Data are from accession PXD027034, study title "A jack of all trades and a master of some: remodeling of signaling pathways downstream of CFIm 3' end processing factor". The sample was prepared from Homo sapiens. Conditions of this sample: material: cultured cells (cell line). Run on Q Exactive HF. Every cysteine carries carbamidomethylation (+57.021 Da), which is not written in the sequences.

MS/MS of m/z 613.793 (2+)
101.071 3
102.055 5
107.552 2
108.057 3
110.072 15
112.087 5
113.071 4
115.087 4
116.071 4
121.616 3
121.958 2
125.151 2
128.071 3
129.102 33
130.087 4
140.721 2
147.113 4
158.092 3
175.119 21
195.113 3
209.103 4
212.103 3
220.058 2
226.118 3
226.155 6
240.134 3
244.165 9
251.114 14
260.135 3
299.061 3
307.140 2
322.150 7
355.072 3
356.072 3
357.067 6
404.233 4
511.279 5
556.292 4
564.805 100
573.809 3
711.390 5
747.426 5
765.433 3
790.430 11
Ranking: no reliable match
Measured neutral mass: 1225.571 Da